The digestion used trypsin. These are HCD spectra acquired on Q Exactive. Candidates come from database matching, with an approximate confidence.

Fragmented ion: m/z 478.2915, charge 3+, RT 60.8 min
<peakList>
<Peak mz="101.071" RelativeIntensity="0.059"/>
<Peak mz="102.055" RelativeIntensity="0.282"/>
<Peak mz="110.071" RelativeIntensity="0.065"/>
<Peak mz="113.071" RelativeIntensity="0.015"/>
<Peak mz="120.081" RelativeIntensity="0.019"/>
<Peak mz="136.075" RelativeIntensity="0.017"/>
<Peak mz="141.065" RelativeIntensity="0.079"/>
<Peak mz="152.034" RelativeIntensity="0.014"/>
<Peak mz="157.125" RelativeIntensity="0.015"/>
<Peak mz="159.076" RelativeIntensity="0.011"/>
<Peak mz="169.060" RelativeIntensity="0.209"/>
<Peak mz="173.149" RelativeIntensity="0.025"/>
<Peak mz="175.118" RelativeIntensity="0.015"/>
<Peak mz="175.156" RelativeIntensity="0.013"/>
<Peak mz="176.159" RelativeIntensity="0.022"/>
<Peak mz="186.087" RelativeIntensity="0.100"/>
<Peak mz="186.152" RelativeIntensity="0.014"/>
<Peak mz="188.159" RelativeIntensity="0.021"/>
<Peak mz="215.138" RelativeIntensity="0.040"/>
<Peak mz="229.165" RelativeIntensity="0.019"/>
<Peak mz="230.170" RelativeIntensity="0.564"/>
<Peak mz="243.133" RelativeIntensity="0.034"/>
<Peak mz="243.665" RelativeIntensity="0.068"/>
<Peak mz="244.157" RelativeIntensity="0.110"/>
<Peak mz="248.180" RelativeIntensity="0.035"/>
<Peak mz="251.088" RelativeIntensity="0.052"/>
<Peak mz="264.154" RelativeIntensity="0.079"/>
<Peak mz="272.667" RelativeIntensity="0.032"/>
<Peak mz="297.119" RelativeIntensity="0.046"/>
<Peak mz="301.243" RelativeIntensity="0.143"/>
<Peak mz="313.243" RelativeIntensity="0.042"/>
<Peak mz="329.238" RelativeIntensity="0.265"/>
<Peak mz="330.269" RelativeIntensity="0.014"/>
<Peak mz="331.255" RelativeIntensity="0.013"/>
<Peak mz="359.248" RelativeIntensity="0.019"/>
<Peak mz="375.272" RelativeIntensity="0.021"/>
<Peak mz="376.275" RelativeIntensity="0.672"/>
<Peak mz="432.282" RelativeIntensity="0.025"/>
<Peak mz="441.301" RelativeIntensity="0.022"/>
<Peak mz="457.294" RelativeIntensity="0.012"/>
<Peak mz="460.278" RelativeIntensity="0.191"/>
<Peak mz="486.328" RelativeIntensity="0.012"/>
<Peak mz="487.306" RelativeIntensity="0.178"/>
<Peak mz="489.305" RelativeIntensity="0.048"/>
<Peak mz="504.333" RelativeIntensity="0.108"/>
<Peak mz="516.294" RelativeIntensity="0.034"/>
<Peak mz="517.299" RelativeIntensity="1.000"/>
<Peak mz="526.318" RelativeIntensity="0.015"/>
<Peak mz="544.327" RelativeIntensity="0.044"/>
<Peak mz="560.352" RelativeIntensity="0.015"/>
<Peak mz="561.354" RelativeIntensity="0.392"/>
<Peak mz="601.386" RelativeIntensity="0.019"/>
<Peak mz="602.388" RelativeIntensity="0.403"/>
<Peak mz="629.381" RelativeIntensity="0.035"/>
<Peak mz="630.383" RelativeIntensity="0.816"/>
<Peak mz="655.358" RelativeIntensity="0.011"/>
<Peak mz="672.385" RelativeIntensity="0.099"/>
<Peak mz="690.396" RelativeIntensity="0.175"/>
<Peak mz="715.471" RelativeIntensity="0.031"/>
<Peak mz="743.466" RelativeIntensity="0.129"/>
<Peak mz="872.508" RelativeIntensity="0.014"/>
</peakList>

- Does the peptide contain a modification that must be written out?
  Yes. Mods: a TMT 6/10/11-plex tag on the N-terminus and a TMT 6/10/11-plex tag on K9.

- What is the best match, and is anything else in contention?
  (tmt)-VMGLIEGQK(tmt), firm, 99%

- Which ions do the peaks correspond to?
  * 101.071 = imm. Q
* 102.055 = imm. E
* 186.087 = GQ internal
* 215.138 = IE-CO internal
* 230.170 = intact tag
* 243.133 = IE internal
* 244.157 = y2-NH3(2+)
* 272.667 = y3-NH3(2+)
* 301.243 = a1
* 329.238 = b1
* 359.248 = y1-NH3
* 376.275 = y1
* 432.282 = a2
* 460.278 = b2
* 489.305 = a3
* 504.333 = y2
* 517.299 = b3
* 544.327 = y3-NH3
* 561.354 = y3
* 602.388 = a4
* 630.383 = b4
* 672.385 = y4-H2O
* 690.396 = y4
* 715.471 = a5
* 743.466 = b5
* 872.508 = b6

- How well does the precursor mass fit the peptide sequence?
  Calculated m/z: 478.2914; error: +0.1 ppm.